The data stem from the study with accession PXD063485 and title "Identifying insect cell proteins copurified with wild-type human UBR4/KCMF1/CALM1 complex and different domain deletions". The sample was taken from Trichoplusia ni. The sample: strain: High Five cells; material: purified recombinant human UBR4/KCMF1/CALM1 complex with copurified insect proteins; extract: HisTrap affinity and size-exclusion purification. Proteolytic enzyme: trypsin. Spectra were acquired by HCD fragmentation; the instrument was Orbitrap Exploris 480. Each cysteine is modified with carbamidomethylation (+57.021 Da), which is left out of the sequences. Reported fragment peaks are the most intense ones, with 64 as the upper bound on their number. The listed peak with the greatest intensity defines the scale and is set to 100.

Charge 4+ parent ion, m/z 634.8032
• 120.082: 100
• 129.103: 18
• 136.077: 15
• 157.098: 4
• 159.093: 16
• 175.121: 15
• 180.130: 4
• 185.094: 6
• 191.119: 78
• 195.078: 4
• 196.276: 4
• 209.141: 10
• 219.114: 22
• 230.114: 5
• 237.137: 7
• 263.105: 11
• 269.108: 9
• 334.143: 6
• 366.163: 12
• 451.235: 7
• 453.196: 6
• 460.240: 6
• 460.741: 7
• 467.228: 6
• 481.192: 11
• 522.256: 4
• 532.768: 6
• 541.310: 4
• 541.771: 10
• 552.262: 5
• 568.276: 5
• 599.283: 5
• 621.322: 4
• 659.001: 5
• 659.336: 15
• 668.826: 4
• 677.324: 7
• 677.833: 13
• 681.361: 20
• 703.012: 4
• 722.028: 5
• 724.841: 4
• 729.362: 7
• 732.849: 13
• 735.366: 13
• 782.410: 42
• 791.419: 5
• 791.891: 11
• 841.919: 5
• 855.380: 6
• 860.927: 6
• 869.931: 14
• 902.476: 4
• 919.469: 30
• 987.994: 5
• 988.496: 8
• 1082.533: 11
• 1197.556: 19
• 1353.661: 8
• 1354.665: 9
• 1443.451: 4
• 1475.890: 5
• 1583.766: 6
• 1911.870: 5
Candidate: AFDPMHVGVTQGVDYHTLTYER
Probability: 0.99
Modified residues: none
Elemental formula: C113H166N30O35S
Share of listed intensity explained: 80%
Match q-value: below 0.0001
From protein: Uncharacterized protein LOC113498483 isoform X1 (LOC113498483, A0A7E5W108)
Protein positions: 473-494
Species: Trichoplusia ni
Residues whose order the peaks leave open: A1-F2, P4-M5, H6-V7, T10-Q11, G12-V13, Y20-E21
Annotation:
• 120.082: 100 [imm F]
• 129.103: 18 [int(VG-28)]
• 136.077: 15 [imm Y]
• 157.098: 4 [int(VG)]
• 159.093: 16 [unknown]
• 175.121: 15 [y1]
• 180.130: 4 [unknown]
• 185.094: 6 [unknown]
• 191.119: 78 [a2]
• 195.078: 4 [unknown]
• 196.276: 4 [unknown]
• 209.141: 10 [int(HV-28)]
• 219.114: 22 [b2]
• 230.114: 5 [int(TQ)]
• 237.137: 7 [int(HV)]
• 263.105: 11 [int(FD)]
• 269.108: 9 [int(MH)]
• 334.143: 6 [b3]
• 366.163: 12 [int(PMH)]
• 451.235: 7 [y7-18^2]
• 453.196: 6 [unknown]
• 460.240: 6 [y7^2]
• 460.741: 7 [y7^2 M+1]
• 467.228: 6 [y3]
• 481.192: 11 [int(DPMH)]
• 522.256: 4 [int(PMHVG)]
• 532.768: 6 [y8-18^2]
• 541.310: 4 [unknown]
• 541.771: 10 [y8^2]
• 552.262: 5 [unknown]
• 568.276: 5 [y4]
• 599.283: 5 [y9^2]
• 621.322: 4 [int(PMHVGV)]
• 659.001: 5 [y17^3]
• 659.336: 15 [unknown]
• 668.826: 4 [unknown]
• 677.324: 7 [y11^2]
• 677.833: 13 [unknown]
• 681.361: 20 [y5]
• 703.012: 4 [unknown]
• 722.028: 5 [unknown]
• 724.841: 4 [unknown]
• 729.362: 7 [unknown]
• 732.849: 13 [y12-17^2]
• 735.366: 13 [unknown]
• 782.410: 42 [y6]
• 791.419: 5 [unknown]
• 791.891: 11 [y13^2]
• 841.919: 5 [unknown]
• 855.380: 6 [b8]
• 860.927: 6 [y15-18^2]
• 869.931: 14 [y15^2]
• 902.476: 4 [unknown]
• 919.469: 30 [y7]
• 987.994: 5 [y17^2]
• 988.496: 8 [y17^2 M+1]
• 1082.533: 11 [y8]
• 1197.556: 19 [y9]
• 1353.661: 8 [y11]
• 1354.665: 9 [y11 M+1]
• 1443.451: 4 [unknown]
• 1475.890: 5 [unknown]
• 1583.766: 6 [unknown]
• 1911.870: 5 [unknown]